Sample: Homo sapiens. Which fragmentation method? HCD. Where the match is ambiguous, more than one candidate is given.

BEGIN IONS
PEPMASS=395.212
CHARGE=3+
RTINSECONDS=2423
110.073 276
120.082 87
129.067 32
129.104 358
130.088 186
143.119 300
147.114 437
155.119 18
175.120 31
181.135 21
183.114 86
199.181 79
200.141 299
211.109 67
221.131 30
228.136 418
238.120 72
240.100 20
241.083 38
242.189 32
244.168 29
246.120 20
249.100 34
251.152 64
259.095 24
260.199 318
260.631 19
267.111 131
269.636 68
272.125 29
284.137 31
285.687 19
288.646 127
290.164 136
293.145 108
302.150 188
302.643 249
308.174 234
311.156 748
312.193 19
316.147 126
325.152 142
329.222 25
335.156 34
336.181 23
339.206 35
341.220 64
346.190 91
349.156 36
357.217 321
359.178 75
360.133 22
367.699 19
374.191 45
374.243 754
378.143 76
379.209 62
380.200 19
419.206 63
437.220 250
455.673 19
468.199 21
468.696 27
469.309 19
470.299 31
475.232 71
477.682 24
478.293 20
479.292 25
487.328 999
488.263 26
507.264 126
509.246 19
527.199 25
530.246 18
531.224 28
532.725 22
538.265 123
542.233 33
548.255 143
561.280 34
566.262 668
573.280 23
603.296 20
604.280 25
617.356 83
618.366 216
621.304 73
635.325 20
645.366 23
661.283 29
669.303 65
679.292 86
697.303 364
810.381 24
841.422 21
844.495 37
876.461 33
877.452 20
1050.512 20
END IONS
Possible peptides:
1) GLHEEMLNLK: 99%
Mods: none; Monoisotopic mass: 1182.6067 Da; Cleavages seen: 8 of 9
Explained peaks:
imm. H	110.073
y1-H2O	129.104
y1-NH3	130.088
a2	143.119
y1	147.114
int LN-CO	200.141
int LN	228.136
int EE-H2O	241.083
y2-H2O	242.189
y4++	244.168
int HE-H2O	249.100
int LH	251.152
int EE	259.095
y2	260.199
int HE	267.111
b3-H2O	290.164
b3	308.174
int LNL	341.220
b6++	349.156
y3-NH3	357.217
int MLN	359.178
y3	374.243
b4-H2O	419.206
b4	437.220
y4-NH3	470.299
y4	487.328
y8++	507.264
int HEEM	527.199
a5	538.265
b5-H2O	548.255
b5	566.262
y5	618.366
b6-H2O	679.292
b6	697.303
b7	810.381
y7	876.461